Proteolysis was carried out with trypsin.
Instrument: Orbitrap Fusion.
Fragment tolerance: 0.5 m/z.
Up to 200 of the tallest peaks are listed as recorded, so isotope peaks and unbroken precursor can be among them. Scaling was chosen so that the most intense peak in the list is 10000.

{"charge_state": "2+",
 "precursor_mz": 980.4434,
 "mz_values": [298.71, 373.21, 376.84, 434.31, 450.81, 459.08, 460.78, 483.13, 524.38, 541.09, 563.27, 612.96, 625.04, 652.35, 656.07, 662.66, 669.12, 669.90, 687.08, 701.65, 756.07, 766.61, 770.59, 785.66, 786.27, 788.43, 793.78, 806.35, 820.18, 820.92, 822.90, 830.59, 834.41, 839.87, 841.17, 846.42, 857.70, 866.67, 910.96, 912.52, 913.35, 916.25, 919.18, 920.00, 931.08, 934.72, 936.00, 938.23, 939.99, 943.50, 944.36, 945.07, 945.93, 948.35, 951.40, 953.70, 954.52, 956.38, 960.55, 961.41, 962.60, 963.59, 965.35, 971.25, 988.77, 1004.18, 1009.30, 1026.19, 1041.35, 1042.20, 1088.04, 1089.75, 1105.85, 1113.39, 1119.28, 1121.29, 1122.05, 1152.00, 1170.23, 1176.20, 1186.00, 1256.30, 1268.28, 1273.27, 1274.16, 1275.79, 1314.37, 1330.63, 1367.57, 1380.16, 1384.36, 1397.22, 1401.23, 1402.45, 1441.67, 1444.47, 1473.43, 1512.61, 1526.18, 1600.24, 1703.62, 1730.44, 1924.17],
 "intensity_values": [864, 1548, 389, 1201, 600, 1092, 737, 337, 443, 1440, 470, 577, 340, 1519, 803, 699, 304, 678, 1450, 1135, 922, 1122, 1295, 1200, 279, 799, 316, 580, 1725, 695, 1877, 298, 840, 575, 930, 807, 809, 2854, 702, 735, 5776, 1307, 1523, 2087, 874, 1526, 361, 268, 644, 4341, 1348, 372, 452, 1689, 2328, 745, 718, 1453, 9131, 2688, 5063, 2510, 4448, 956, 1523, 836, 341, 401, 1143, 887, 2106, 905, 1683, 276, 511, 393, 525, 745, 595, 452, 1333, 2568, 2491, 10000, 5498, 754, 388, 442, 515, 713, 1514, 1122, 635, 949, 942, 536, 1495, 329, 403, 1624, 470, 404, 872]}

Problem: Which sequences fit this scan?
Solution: DISGGEQPGAEVQEESAEK (confidence 0.99)

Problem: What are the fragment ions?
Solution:
563.27 → y5
820.18 → y7
919.18 → y8
1119.28 → y10
1176.20 → y11
1273.27 → y12
1401.23 → y13
822.90 → y16^2+
687.08 → b7
841.17 → b9
1041.35 → b11
1268.28 → b13
1397.22 → b14
1256.30 → y12-NH3
1384.36 → y13-NH3
1512.61 → y14-H2O
541.09 → b6-H2O
669.12 → b7-H2O
669.90 → b7-NH3
756.07 → a8
971.25 → p-H2O^2+
1042.20 → b11 M+1
1274.16 → y12 M+1

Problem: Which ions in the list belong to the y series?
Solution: y5, y7, y8, y10, y11, y12, y13 and y16.

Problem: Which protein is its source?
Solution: Uncharacterized protein (KP509_34G055000, A0A8T2QK62), residues 3735 to 3753.

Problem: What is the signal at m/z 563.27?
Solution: At m/z 563.27: y5, corresponding to the last 5 residues (ESAEK), charge 1+.

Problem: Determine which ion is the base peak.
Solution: m/z: 1273.27 | Ion: y12 | Description: the last 12 residues (PGAEVQEESAEK), charge 1+